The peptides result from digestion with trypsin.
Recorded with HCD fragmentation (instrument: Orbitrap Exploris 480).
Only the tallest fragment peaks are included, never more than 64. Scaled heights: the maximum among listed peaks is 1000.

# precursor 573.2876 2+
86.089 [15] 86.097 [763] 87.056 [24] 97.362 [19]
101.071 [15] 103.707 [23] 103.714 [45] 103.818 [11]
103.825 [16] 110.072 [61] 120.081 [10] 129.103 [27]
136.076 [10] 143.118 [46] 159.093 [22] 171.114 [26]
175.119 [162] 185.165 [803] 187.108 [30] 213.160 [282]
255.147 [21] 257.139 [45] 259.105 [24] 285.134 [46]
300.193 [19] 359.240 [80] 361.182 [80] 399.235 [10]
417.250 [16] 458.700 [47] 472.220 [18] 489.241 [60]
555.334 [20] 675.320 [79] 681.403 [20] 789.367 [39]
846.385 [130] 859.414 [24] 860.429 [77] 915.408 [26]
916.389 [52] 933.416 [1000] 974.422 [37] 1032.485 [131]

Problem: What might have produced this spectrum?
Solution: IVSGNWQGER
Probability: 99%

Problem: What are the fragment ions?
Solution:
86.10	imm. L/I
87.06	imm. N
101.07	imm. Q
159.09	imm. W
175.12	y1
185.17	a2
187.11	VS internal
213.16	b2
259.11	SGN internal
300.19	b3
361.18	y3
458.70	y8-NH3++
472.22	y4-NH3
489.24	y4
675.32	y5
789.37	y6
846.39	y7
915.41	y8-H2O
916.39	y8-NH3
933.42	y8
1032.49	y9

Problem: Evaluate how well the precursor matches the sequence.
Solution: The computed m/z is 573.2885; the error is therefore -1.6 ppm.

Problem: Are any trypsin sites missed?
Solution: Zero missed sites.